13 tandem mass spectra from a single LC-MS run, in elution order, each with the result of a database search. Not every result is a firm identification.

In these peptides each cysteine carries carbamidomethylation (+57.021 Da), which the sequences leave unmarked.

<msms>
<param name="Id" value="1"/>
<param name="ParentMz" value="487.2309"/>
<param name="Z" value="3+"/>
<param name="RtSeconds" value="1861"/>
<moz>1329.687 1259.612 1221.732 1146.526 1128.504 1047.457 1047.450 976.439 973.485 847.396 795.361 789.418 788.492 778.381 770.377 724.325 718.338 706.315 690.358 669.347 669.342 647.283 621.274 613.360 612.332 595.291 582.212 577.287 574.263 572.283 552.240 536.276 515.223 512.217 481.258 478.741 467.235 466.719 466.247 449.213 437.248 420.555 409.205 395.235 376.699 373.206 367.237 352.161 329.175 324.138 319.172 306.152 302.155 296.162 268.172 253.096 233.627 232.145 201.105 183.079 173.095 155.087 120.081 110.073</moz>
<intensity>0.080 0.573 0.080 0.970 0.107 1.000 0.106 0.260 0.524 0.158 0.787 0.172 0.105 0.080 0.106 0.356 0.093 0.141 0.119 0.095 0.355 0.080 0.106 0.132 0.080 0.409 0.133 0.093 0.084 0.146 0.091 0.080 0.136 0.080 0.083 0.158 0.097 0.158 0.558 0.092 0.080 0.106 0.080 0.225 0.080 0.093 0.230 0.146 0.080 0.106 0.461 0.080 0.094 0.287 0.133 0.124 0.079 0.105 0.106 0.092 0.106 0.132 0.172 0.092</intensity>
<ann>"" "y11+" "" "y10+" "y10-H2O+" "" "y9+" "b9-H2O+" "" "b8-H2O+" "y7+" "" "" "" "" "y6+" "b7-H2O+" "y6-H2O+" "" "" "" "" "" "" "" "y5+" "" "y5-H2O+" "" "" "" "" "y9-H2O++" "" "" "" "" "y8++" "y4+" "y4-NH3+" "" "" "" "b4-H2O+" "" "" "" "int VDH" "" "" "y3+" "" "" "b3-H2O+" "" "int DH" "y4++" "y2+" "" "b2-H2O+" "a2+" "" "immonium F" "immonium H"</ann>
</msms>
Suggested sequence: EALVDHAEEFSGR, probability 99%

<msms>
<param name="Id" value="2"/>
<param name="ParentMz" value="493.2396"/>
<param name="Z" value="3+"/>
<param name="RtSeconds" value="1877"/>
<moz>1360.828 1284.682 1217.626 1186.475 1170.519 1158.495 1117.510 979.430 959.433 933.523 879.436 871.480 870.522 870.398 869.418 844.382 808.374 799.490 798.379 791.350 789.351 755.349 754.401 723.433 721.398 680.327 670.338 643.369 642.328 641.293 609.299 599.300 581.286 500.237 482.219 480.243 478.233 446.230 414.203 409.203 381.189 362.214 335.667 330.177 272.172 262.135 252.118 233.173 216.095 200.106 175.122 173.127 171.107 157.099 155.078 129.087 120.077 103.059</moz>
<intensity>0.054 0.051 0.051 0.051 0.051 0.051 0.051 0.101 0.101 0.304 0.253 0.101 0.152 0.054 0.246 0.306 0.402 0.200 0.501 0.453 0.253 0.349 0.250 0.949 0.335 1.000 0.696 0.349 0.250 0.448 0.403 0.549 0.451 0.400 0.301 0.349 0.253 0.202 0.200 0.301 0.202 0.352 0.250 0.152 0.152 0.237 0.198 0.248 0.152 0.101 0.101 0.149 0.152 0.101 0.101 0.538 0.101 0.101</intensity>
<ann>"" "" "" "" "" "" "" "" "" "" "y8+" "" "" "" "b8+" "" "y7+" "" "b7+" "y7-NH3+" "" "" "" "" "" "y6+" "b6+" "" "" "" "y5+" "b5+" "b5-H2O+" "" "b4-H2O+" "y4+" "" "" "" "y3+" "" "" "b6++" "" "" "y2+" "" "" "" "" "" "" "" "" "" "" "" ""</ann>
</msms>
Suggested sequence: NHFTVAQAEAFDK, probability 99%

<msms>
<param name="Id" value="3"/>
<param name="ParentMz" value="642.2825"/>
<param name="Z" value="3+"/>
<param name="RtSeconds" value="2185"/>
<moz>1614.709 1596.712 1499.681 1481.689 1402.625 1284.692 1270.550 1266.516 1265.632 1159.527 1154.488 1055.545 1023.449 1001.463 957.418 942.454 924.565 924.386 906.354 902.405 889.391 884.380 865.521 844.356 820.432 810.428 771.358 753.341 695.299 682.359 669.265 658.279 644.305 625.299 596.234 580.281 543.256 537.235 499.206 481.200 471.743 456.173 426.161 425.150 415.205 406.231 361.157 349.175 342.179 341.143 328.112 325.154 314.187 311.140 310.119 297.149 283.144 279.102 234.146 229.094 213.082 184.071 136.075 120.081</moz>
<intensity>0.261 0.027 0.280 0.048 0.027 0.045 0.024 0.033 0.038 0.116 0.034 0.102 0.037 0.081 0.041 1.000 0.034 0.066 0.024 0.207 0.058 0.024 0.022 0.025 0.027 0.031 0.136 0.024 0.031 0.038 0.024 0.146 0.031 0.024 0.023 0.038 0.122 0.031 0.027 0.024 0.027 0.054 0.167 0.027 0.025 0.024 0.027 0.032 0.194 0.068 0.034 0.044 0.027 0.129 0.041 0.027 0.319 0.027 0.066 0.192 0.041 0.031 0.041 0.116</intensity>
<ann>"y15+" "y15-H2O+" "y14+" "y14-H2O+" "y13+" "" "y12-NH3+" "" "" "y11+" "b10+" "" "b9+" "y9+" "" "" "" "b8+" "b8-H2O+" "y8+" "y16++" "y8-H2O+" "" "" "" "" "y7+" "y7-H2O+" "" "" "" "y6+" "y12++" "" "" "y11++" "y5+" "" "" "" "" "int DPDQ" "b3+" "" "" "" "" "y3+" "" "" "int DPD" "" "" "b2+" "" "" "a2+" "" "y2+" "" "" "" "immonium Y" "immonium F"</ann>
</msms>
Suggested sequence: FYDPDQGTVMIDGHDSK, probability 99%

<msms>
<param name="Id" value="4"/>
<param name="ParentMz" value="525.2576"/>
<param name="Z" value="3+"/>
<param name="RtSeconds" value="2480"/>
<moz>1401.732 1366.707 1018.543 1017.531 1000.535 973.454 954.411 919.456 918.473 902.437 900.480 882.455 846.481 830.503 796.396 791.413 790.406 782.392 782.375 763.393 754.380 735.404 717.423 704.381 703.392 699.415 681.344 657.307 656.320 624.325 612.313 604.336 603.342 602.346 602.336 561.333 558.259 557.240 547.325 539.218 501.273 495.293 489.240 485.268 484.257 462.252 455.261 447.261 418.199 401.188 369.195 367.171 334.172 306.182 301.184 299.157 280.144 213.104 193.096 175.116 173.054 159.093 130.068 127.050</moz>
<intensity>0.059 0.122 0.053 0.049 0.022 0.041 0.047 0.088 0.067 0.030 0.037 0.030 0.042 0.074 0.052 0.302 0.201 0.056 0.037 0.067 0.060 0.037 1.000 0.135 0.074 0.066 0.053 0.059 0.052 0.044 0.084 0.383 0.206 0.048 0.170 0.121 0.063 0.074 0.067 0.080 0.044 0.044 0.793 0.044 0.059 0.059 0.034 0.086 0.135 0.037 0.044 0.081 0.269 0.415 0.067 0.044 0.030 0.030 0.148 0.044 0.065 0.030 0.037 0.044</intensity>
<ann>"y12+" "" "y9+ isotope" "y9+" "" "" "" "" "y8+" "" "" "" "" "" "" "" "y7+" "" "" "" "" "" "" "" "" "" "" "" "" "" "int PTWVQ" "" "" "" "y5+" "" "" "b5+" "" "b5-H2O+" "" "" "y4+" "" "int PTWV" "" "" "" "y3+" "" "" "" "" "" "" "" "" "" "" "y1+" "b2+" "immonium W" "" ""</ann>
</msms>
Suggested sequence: GDPTWVQSTIANER, probability 99%

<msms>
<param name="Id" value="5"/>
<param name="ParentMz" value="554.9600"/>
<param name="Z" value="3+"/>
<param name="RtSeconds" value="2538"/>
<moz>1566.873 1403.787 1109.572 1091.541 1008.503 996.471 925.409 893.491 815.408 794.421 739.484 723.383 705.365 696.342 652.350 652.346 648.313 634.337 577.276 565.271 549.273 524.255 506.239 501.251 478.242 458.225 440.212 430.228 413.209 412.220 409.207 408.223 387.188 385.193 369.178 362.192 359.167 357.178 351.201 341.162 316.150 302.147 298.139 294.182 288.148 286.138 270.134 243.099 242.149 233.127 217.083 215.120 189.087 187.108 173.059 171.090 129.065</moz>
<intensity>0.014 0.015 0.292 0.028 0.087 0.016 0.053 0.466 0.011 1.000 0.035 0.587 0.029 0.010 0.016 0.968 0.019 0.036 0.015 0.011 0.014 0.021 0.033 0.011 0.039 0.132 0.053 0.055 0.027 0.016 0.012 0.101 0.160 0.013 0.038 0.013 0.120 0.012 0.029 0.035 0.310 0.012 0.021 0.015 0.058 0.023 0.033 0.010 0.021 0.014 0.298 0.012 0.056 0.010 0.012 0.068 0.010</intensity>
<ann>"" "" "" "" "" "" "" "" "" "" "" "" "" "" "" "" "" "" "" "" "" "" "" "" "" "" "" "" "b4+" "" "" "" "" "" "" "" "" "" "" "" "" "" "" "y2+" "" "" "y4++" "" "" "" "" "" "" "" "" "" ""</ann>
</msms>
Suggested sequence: QVGQPMSIIIGNMFK, probability 55%
Looks chimeric with: TDVAAPFGGFK [z=2] - 217.08 = b2+ | 316.15 = b3+ | 351.20 = y3+ | 387.19 = b4+ | 408.22 = y4+ | 458.23 = b5+ | 652.35 = y6+ | 723.38 = y7+ | 794.42 = y8+ | 893.49 = y9+

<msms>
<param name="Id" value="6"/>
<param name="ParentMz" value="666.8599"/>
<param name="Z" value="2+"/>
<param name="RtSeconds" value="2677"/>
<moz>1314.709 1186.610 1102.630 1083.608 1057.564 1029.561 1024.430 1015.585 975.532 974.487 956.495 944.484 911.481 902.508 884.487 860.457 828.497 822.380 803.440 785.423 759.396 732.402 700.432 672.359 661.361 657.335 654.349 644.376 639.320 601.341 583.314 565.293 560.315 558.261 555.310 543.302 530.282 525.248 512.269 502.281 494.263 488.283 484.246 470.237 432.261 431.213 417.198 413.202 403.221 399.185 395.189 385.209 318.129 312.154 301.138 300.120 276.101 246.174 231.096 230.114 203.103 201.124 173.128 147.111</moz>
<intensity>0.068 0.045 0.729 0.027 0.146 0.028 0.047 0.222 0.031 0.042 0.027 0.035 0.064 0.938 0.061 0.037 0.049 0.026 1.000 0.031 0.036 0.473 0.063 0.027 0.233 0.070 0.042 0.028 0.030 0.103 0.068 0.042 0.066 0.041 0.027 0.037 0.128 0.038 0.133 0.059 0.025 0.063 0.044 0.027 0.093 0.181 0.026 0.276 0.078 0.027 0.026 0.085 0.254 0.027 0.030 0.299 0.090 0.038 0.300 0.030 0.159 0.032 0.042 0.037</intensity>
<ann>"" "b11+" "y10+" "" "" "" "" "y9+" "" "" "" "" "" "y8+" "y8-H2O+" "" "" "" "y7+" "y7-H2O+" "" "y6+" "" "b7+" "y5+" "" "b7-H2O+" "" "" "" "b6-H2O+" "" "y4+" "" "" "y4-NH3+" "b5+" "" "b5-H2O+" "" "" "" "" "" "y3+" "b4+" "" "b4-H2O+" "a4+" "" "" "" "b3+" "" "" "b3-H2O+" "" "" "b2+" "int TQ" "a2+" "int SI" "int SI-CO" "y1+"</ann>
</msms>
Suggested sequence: TESIVAATQWVK, probability 99%
Looks chimeric with: HTGQTPAESDFQVLEIAR [z=3] - 488.28 = y4+ | 700.43 = y6+ | 828.50 = y7+ | 1024.43 = b10+

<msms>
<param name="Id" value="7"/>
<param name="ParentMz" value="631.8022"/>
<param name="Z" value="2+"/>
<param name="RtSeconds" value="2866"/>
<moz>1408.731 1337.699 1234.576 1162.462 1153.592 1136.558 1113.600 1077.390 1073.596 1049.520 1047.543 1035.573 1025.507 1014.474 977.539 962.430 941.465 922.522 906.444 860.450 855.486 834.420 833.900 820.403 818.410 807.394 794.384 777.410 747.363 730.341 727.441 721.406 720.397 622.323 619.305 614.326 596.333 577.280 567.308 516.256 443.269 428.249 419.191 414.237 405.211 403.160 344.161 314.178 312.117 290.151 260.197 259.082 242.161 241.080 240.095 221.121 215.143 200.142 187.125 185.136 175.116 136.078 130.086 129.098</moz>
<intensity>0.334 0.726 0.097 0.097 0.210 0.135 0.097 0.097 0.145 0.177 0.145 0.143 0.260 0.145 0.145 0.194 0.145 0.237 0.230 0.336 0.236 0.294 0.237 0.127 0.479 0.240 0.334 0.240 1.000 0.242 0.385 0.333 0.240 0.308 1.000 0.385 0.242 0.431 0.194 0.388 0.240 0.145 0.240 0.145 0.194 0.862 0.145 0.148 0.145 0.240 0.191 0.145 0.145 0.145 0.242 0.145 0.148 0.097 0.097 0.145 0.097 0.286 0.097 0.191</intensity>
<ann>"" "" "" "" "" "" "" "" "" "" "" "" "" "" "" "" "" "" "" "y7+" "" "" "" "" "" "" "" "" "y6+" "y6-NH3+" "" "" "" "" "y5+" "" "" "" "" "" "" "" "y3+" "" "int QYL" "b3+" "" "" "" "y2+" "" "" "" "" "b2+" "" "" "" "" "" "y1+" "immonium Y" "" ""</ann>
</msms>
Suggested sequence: [-17.0265]-QQYLQSIEDR, probability 99%

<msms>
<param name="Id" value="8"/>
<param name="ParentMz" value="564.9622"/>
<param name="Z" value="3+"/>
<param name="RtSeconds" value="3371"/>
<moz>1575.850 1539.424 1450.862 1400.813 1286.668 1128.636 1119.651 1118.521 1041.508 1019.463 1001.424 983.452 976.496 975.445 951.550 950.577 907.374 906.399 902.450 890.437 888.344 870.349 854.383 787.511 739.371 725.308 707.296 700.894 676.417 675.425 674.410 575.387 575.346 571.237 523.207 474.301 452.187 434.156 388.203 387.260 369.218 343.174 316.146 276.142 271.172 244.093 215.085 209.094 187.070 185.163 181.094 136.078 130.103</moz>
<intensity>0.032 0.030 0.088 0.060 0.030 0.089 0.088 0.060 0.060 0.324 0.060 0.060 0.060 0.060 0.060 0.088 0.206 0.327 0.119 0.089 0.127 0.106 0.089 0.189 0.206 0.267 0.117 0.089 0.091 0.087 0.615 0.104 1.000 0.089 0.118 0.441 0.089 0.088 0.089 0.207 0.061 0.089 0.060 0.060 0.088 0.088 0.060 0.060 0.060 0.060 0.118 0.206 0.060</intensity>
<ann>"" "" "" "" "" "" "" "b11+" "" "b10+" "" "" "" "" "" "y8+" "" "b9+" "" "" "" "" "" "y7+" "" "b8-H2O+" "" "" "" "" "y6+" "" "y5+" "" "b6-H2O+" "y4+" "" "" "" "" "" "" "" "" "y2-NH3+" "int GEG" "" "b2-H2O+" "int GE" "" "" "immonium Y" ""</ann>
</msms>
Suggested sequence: EPGEGATTYLVTSVLR, probability 90%

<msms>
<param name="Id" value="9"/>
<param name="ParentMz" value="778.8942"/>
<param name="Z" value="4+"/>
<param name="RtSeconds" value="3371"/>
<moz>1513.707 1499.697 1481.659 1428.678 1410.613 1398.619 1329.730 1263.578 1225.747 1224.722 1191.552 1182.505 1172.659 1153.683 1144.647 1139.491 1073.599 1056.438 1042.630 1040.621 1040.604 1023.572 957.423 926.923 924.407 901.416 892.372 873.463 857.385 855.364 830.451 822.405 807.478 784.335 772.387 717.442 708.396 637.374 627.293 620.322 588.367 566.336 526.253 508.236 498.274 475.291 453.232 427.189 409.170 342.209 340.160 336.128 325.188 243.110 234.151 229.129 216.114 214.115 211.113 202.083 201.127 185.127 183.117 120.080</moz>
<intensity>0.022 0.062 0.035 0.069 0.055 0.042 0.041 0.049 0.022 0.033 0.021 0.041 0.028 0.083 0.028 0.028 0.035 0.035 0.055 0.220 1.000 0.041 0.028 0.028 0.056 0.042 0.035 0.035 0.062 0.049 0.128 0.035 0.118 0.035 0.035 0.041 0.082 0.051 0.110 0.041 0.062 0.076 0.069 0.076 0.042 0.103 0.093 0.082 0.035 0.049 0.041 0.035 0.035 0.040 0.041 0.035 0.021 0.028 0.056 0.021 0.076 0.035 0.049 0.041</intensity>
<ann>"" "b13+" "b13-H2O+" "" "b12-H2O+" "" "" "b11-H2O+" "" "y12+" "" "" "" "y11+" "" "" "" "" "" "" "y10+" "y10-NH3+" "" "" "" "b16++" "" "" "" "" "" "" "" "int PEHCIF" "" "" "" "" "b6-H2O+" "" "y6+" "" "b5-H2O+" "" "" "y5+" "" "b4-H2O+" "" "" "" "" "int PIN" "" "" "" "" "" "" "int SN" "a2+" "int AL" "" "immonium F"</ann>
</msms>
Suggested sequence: EVESVTPEHCIFASNTSALPINQIAAVSK, probability 90%

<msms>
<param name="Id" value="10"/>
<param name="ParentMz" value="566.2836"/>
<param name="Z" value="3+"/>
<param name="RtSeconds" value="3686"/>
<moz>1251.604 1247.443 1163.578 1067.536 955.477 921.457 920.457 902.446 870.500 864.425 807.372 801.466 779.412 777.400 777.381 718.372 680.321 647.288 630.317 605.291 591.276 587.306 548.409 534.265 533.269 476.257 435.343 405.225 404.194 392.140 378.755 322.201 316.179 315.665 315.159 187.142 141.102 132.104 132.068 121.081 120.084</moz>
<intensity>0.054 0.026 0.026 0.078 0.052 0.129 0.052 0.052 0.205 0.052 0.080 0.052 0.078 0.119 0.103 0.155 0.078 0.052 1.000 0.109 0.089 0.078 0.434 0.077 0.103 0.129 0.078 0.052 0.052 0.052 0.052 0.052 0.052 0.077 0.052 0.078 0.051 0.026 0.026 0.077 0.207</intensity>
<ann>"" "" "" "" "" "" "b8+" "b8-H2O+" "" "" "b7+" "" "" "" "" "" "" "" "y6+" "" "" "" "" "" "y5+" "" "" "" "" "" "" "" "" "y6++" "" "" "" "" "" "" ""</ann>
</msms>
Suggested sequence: LFCSLEGLFPASEAR, probability 90%

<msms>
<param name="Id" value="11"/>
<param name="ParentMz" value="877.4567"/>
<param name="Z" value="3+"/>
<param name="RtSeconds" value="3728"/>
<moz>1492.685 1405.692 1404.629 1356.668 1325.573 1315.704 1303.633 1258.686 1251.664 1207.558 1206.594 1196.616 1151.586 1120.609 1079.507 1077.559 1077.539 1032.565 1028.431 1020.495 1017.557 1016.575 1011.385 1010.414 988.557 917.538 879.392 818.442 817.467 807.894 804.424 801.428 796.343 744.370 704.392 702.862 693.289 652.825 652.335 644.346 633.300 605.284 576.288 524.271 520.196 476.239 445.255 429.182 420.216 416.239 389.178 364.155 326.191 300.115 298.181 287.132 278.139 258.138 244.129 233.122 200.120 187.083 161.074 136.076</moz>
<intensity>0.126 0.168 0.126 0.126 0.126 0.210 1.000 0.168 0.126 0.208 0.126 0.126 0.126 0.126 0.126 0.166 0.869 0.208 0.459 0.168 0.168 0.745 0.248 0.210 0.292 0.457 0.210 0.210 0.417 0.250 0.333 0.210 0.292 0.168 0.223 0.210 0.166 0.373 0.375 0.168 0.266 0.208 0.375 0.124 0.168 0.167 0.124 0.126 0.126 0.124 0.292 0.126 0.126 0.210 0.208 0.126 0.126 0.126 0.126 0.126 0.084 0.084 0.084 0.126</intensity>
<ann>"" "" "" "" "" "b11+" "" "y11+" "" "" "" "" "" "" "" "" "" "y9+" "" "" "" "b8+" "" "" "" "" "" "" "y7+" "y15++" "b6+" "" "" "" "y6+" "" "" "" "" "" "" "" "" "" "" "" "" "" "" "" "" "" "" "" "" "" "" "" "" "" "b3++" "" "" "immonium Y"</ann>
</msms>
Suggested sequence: ERIIEYLVPDSGPEQSLLDTSLR, probability 90%

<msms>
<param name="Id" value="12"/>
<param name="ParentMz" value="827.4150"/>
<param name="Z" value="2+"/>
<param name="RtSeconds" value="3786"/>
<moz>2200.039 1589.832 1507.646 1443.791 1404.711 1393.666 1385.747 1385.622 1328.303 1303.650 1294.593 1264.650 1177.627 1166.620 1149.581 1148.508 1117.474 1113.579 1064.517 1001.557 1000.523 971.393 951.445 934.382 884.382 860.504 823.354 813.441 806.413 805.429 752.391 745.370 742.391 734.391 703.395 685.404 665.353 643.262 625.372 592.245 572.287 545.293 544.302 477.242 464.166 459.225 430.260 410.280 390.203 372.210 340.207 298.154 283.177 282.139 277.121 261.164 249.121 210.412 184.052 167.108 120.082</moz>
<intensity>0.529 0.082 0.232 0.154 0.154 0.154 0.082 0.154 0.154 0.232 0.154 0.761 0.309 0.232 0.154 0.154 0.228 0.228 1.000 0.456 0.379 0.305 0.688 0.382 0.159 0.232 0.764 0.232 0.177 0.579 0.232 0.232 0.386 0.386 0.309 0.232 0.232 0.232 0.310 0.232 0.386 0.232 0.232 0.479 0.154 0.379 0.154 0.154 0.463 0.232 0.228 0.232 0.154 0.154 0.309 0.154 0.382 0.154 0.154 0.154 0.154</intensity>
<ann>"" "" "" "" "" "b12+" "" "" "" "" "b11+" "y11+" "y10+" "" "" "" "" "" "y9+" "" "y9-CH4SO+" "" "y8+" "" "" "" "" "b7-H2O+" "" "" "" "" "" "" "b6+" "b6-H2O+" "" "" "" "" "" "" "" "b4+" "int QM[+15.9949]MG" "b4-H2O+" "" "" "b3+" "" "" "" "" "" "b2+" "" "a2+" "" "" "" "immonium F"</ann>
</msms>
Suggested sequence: EFLSLLQM[+15.9949]MGQVNK, probability 55%; or EFLSLLQMM[+15.9949]GQVNK, probability 40%
The fragments leave the site open.

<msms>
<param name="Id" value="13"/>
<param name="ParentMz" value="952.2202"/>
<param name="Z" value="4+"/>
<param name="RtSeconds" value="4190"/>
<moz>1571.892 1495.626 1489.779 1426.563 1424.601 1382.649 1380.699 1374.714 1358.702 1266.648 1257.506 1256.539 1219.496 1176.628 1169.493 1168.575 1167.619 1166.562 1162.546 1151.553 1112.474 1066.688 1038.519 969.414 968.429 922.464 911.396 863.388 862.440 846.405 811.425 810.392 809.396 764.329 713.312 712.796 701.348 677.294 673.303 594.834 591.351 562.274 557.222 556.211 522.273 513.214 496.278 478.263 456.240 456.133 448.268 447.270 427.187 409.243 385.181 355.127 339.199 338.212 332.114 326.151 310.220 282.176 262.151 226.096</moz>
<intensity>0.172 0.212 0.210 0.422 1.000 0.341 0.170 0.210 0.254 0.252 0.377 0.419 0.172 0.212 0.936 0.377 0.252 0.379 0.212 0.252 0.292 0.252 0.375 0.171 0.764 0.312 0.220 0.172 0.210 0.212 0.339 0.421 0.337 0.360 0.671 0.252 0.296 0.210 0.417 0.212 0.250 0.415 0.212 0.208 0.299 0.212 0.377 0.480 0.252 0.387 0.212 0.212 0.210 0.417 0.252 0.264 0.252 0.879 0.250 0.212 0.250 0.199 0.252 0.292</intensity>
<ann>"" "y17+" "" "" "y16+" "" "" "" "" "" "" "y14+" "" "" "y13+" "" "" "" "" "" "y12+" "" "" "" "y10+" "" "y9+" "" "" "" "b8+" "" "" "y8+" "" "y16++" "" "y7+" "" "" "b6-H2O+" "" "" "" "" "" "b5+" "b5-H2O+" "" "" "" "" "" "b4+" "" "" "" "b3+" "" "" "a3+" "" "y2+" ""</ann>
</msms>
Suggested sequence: [-17.0265]-QLIASLDSPQLSQVHGVIQVDVAPASGGSGFSDAGGDSR, probability 90%

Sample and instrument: The protease used was trypsin.